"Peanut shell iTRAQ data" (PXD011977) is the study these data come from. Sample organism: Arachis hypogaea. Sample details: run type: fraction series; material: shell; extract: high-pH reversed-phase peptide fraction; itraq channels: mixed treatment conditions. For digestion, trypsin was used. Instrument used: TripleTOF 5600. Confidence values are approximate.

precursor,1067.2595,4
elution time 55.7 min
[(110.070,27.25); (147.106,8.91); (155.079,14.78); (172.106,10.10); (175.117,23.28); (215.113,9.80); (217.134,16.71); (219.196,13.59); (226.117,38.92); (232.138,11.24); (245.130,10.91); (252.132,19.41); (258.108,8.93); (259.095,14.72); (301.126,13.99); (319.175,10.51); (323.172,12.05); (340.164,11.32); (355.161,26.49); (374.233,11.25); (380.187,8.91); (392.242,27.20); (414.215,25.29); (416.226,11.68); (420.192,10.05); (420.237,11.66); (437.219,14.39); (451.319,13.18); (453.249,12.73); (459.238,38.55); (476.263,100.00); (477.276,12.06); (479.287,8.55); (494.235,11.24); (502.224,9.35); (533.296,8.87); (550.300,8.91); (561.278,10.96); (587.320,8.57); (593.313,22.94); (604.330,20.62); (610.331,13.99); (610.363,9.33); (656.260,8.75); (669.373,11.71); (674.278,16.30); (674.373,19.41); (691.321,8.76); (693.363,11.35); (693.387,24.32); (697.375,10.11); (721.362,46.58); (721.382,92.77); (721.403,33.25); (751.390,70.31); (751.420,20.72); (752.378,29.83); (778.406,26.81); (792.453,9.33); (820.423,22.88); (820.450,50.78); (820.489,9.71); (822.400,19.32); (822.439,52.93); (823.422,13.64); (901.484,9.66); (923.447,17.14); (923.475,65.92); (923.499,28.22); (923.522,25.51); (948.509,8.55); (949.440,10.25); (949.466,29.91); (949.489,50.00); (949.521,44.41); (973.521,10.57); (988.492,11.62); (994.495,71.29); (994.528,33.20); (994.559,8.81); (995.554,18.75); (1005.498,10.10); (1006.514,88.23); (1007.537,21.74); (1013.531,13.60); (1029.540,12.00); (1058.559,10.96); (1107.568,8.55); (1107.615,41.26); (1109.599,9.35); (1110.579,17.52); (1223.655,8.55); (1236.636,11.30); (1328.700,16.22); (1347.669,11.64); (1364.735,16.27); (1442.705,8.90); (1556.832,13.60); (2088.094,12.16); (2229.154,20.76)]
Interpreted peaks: 175.12 = y1; 232.14 = y2; 476.26 = y4; 604.33 = y5; 751.39 = y6; 822.44 = y7; 923.48 = y8; 994.50 = y9; 1107.62 = y10; 1236.64 = y11; 392.24 = b1; 593.31 = b4; 721.38 = b5; 820.45 = b6; 949.49 = b7; 1006.51 = b8; 1328.70 = b12; 1442.71 = b13; 1058.56 = b18++; 2229.15 = b19; 215.11 = y2-NH3; 459.24 = y4-NH3; 1347.67 = y12-NH3; 988.49 = b8-H2O; 693.39 = a5; 792.45 = a6; 217.13 = int(PF-CO); 226.12 = int(PQ); 245.13 = int(PF); 252.13 = int(GPP); 258.11 = int(QE); 323.17 = int(PPGA); 340.16 = int(PGAN); 355.16 = int(PQE); 414.22 = int(IYH); 453.25 = int(PGANL); 550.30 = int(PPGANL); 674.28 = int(PQEFGD); 110.07 = Imm-H
Top hit: [iTRAQ8plex]-SSGGQVEGPPGANLFIYHIPQEFGDQELATAFQPFGR
Certainty: 0.99
Alternatives: none
Formula: C187[13C]7H285N50[15N]O58; Error: -24.3 ppm; Matched intensity: 56%; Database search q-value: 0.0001; Source protein: RRM domain-containing protein (Ahy_A06g026968, A0A445CM77); Protein positions: 364-400; Observed mass: 4265.009 Da